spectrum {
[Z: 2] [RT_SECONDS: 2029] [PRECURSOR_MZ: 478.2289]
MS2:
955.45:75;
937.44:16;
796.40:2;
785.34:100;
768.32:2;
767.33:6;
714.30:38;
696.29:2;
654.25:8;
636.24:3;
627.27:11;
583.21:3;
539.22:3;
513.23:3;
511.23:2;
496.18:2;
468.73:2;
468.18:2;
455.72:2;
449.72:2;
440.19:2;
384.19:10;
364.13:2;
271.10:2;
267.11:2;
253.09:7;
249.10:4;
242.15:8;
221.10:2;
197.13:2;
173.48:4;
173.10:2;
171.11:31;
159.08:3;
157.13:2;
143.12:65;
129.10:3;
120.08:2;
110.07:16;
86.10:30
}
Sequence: GLASNEHDL - secure
Molecular formula: C39H62N12O16
Monoisotopic mass: 954.4407 Da
Error: +2.7 ppm
Matched intensity: 87%
Backbone bonds with an ion: 6 of 8
Protein: DCC-interacting protein 13-beta (APPL2, Q8NEU8)
Residues: 134-142
Organism: Homo sapiens
Observed mass: 954.443 Da
Annotation:
* 384.19 = y3+
* 513.23 = y4+
* 627.27 = y5+
* 714.30 = y6+
* 785.34 = y7+
* 449.72 = y8++
* 171.11 = b2+
* 242.15 = b3+
* 696.29 = y6-H2O+
* 767.33 = y7-H2O+
* 768.32 = y7-NH3+
* 143.12 = a2+
* 955.45 = precursor+
* 159.08 = internal-AS
* 249.10 = internal-EH-H2O
* 253.09 = internal-HD
* 267.11 = internal-EH
* 468.18 = internal-SNEH
* 496.18 = internal-NEHD
* 86.10 = immonium L/I
* 110.07 = immonium H

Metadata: This one is from Homo sapiens. The study characterises the HLA class I immunopeptidome of an Ewing sarcoma cell line expressing HLA-A*02:01 to find presented epitopes of the tumour-associated antigen LOXHD1. Cells were analysed before and after interferon gamma exposure, and the eluted peptides were fractionated into pools before LC-MS. The sample: run type: fraction series; strain: SK-N-MC expressing HLA-A*02:01; material: cells; health: Ewing sarcoma; treatment: untreated; extract: HLA class I peptides (bb7.2 immunoprecipitation); fraction: 3. The samples were not digested with a protease. MS used: Orbitrap Fusion.